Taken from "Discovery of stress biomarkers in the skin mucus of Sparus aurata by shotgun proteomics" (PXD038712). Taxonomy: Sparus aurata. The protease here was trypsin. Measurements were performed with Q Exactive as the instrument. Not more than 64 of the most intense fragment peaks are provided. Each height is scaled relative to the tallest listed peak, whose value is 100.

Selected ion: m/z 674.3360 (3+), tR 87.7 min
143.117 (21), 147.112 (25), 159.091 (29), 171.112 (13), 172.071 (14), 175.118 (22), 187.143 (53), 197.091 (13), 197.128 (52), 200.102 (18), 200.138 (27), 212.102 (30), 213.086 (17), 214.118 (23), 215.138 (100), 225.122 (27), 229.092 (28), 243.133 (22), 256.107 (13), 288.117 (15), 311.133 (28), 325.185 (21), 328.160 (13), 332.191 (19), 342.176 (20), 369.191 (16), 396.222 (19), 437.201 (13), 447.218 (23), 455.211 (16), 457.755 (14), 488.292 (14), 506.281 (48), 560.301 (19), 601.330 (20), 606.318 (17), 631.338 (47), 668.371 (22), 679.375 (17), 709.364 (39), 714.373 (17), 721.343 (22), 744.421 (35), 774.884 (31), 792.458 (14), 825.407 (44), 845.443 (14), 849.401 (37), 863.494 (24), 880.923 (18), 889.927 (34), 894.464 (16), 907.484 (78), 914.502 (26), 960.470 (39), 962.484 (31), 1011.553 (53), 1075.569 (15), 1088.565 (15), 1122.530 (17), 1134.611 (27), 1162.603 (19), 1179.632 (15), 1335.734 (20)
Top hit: ELETMTDLKDELDRANK
Confidence: very high, 99%
Also possible: none found
Molecular formula: C83H141N23O33S
Theoretical neutral mass: 2019.9783 Da
Error: +3.9 ppm
Intensity explained: 29%
Backbone bonds with an ion: 12 of 16
Protein match: Myosin-9 (MYH9, A0A671YDP7)
Protein positions: 1510-1526
Stretches of unproven order: E1-L2, T6-D7, E11-D13
Annotation: 147.112 y1; 215.138 a2; 225.122 b2-H2O; 243.133 b2; 332.191 y3; 455.211 b4-H2O; 488.292 y4; 601.330 y10^2; 709.364 y12^2; 774.884 y13^2; 825.407 y14^2; 845.443 y7; 880.923 b15^2; 889.927 y15^2; 960.470 y8; 1088.565 y9
Likely also present: VNGGIYLAIDNAK, charge 2, m/z 674.37; its peaks: 214.118 b2; 328.160 b4; 447.218 y4; 560.301 y5; 631.338 y6; 744.421 y7; 907.484 y8; 1134.611 y11